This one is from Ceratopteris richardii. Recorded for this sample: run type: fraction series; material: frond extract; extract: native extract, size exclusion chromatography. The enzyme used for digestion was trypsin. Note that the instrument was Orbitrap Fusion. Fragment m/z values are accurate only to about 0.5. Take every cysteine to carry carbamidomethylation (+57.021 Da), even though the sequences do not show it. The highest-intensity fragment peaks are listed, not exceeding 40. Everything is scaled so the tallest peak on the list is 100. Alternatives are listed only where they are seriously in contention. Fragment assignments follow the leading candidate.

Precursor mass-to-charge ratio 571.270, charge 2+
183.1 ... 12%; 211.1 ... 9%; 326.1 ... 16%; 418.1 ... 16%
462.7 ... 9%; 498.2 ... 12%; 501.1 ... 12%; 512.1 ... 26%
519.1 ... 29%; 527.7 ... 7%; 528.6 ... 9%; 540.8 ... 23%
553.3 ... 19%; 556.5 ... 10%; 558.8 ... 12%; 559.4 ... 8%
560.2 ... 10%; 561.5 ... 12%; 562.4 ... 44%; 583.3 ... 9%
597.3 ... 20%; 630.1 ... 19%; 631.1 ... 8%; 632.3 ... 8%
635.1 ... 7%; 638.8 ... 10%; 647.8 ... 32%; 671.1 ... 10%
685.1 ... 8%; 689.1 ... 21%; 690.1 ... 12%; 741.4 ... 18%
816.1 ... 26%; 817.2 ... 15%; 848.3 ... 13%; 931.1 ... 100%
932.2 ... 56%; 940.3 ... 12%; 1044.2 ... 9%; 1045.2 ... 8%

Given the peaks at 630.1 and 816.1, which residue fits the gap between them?
A difference of 186.0 is observed; it matches tryptophan (W), residue mass 186.1.

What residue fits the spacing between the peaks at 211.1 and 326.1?
They sit 115.0 apart, and that matches aspartate (D) (residue mass 115.0).

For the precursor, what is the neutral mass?
Taking the proton mass 1.00728 off the m/z and then multiplying by 2 gives 1140.525 Da.

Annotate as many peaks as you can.
- 501.1: y3
- 630.1: y4
- 816.1: y5
- 931.1: y6
- 1044.2: y7
- 211.1: b2
- 326.1: b3
- 512.1: b4
- 183.1: a2
- 562.4: precursor-H2O++
- 631.1: y4 isotope
- 817.2: y5 isotope
- 932.2: y6 isotope
- 1045.2: y7 isotope

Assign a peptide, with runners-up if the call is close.
  PIDWEYYR	0.99

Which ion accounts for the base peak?
Peak m/z 931.1 -> y6: the last 6 residues (DWEYYR), charge 1+.

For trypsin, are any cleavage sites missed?
Missed sites: 0.

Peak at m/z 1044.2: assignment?
m/z 1044.2 = y7; the last 7 residues (IDWEYYR), charge 1+.